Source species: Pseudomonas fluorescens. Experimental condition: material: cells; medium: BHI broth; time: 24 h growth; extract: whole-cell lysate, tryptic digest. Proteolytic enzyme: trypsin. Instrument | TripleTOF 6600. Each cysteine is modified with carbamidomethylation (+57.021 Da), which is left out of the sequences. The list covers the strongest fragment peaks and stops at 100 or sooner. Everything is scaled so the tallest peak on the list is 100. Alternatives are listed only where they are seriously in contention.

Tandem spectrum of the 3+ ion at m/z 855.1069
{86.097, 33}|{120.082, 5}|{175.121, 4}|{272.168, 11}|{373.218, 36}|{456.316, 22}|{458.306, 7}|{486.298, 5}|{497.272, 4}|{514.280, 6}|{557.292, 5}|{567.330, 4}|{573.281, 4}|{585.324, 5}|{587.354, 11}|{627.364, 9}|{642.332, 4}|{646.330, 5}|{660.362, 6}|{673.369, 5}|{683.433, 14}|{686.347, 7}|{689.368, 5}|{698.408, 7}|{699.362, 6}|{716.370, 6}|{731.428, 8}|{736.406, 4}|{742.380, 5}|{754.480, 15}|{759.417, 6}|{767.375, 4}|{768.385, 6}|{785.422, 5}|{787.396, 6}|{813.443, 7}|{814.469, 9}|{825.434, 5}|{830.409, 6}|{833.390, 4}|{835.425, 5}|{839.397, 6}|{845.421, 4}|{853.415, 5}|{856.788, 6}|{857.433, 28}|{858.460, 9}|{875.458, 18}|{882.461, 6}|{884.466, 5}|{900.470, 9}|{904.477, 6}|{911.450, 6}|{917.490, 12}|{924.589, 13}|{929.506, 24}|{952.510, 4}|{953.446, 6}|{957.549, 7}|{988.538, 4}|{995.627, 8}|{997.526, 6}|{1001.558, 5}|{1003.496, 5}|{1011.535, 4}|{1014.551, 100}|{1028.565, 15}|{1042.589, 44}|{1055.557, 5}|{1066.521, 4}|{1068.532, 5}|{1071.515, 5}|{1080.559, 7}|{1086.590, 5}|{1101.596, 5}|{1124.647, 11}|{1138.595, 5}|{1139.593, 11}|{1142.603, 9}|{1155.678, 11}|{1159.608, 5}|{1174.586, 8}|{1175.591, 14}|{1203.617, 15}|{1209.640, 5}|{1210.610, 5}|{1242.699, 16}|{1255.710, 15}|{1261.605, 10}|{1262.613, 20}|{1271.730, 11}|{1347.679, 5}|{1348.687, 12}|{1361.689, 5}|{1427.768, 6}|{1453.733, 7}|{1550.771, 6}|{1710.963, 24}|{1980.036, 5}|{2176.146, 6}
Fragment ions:
m/z 175.121: y1
m/z 458.306: y4
m/z 731.428: y6
m/z 917.490: y7
m/z 1014.551: y8
m/z 1174.586: y9
m/z 1261.605: y10
m/z 1139.593: y19++
m/z 1001.558: b9
m/z 1203.617: b11
m/z 900.470: y7-NH3
m/z 997.526: y8-NH3
m/z 953.446: y16-H2O++
m/z 573.281: int(WCII)
m/z 86.097: L/I immonium
m/z 120.082: F immonium
Peptide call: STPLKIDFVSDVSCPWCIIGLR (fairly confident)
Modified residues: only the fixed ones | Formula: C115H183N29O33S2 | Bond coverage: 10 of 21 | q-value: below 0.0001